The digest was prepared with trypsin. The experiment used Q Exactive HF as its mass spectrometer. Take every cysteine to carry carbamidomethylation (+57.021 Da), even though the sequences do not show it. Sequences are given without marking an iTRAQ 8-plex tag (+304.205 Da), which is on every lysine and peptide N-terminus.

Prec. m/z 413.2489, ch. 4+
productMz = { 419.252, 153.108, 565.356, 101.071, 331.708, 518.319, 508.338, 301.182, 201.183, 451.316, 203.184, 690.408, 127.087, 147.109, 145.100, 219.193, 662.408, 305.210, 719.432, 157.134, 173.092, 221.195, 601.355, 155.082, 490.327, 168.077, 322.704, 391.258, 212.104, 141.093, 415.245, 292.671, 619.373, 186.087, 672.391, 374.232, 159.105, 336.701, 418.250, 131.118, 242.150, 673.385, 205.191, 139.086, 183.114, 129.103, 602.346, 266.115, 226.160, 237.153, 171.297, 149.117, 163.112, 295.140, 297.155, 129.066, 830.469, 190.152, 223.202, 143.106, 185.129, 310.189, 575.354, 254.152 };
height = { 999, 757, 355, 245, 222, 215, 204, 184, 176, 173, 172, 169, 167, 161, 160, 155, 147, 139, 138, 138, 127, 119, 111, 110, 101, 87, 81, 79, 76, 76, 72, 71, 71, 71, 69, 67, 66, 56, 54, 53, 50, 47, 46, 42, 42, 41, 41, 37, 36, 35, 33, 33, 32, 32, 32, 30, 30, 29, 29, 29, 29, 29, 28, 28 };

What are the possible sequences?
  NVTAIQGPGGK (secure)

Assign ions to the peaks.
y(1)+ (451.316) | y(1)++ (226.160) | y(2)+ (508.338) | y(3)+ (565.356) | y(4)+ (662.408) | y(4)++ (331.708) | y(5)+ (719.432) | b(1)+ (419.252) | b(2)+ (518.319) | b(3)+ (619.373) | b(4)+ (690.408) | y(6)-NH3+ (830.469) | b(3)-H2O+ (601.355) | b(3)-NH3+ (602.346) | b(4)-H2O+ (672.391) | b(4)-NH3+ (673.385) | a(1)+ (391.258) | a(2)+ (490.327) | internal GP-CO (127.087) | internal GP (155.082) | internal AI-CO (157.134) | internal TA (173.092) | internal AI (185.129) | internal QG (186.087) | internal IQ (242.150) | immonium Q (101.071) | cleaved tag (305.210)